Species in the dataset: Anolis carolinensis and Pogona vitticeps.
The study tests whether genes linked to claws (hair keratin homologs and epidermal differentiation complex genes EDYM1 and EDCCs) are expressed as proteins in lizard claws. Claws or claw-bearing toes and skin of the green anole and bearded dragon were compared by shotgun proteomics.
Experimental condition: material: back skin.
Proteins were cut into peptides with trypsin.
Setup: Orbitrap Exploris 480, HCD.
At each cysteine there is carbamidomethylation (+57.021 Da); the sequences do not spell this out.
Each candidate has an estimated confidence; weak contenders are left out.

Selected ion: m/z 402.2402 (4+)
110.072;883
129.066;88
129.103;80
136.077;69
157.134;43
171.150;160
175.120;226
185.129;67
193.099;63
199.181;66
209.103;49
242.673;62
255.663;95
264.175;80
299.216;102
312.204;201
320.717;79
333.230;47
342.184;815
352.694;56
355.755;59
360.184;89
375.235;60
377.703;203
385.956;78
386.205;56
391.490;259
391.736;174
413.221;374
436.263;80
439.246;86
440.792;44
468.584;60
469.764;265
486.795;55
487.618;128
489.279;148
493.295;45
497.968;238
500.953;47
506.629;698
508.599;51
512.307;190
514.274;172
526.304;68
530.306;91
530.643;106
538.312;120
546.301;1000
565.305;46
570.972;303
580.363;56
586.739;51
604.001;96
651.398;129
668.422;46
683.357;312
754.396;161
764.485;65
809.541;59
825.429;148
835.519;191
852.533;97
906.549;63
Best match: AGK(carb)RVLIAAHGNSLR (leaning, 75%) or (carb)-AGKRVLIAAHGNSLR (doubtful, 5%)
Too few site-determining ions to place the modification firmly.
Observed mass: 1604.932 Da
Marked peaks, assuming the first:
110.072: imm. H
129.066: b2
157.134: int IA-CO
175.120: y1
185.129: int IA
209.103: int AH
342.184: y6++
375.235: y3
377.703: y7++
413.221: y8++
436.263: y12+++
439.246: b4-NH3
469.764: y9++
489.279: y4
493.295: y13+++
512.307: y14+++
526.304: y10++
538.312: b5-NH3
546.301: y5
651.398: b6-NH3
668.422: b6
683.357: y6
754.396: y7
764.485: b7-NH3
825.429: y8
835.519: b8-NH3
852.533: b8
906.549: b9-NH3